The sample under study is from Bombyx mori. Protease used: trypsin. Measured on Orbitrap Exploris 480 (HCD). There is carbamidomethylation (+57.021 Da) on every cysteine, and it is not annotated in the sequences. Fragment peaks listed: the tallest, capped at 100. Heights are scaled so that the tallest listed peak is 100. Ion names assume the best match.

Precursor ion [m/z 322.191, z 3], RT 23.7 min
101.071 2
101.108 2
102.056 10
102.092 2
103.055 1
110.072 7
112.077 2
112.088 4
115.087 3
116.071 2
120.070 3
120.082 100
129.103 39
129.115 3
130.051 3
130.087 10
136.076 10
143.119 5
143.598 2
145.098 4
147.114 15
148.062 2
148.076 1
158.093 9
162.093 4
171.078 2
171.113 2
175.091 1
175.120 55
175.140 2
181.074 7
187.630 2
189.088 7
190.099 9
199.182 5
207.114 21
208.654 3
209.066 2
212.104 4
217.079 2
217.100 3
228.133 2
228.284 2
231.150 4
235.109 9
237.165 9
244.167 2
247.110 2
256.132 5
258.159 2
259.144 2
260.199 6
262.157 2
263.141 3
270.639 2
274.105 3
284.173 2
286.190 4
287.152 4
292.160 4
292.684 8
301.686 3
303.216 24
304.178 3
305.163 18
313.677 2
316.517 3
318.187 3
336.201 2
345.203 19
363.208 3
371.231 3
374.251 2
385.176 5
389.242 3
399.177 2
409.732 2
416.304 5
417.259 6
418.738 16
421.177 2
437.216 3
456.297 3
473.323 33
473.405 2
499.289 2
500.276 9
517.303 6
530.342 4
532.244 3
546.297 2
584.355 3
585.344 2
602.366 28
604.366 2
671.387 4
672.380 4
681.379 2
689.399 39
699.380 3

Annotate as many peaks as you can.
immonium F	120.082
y1	175.120
y6	689.399
y4	473.323
y5	602.366
y2	303.216
FS-CO internal	207.114
y6++	345.203
y7++	418.738
immonium E	102.056
y4++	237.165
y1-NH3	158.093
FS internal	235.109
y5-H2O++	292.684
GL-CO internal	143.119
y3	416.304
immonium R-NH3	112.088
y6-H2O	671.387
y2-NH3	286.190
FS-H2O internal	217.100
b3	363.208
y5++	301.686
y4-NH3	456.297
SEG internal	274.105
b5-NH3	532.244
y5-H2O	584.355
precursor-NH3+++	316.517
y3++	208.654
immonium R	129.115
y7-H2O++	409.732
b2-NH3	259.144
b2-H2O	258.159
FSEG internal	421.177
a1	101.108
y5-NH3	585.344
y6-H2O++	336.201
GL internal	171.113
y2-NH3++	143.598

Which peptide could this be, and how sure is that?
#1 KFSEGLKR (90%)